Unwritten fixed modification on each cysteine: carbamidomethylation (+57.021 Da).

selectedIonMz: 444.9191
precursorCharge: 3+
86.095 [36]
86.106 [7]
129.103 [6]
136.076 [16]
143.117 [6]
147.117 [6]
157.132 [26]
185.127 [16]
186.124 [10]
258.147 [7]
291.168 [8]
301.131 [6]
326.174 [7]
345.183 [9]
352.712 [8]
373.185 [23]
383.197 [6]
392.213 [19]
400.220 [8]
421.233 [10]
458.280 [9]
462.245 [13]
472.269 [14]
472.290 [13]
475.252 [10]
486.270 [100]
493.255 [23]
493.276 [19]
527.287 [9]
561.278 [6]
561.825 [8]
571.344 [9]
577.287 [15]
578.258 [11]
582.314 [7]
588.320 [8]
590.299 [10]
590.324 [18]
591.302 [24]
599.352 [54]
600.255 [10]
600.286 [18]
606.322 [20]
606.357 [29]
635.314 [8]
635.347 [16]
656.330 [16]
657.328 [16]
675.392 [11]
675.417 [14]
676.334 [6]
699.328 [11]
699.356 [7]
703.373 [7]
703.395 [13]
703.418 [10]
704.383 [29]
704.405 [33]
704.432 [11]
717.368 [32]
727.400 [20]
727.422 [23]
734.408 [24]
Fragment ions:
86.10,Imm-L/I
129.10,y1-H2O
291.17,y3
345.18,a3
373.19,b3
392.21,y4
472.27,y9-NH3²⁺
475.25,y5-H2O
486.27,b4
493.26,y5
599.35,b5
606.36,y6
717.37,y7-NH3
727.40,b6
734.41,y7
Peptide: RSEIIQITTGSK
Estimated probability: 0.99
Runners-up: nothing close
Molecular formula: C56H101N17O20
Theoretical neutral mass: 1331.7409 Da
Precursor error: -4.1 ppm
Intensity explained: 41%
Cleavages seen: 7 of 11
Protein match: DNA repair protein RAD51 homolog 1 (RAD51, Q06609)
Protein positions: 96-107
Observed mass: 1331.735 Da

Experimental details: Sample species: Homo sapiens. Tryptic peptides from 4 µg cell lysate, injected onto 2 m monolithic silica C18 capillary column (100 µm i.d.), 8 h gradient at 500 nL/min, TripleTOF 5600. The proteins were cleaved with trypsin. Spectrometer: TripleTOF 5600.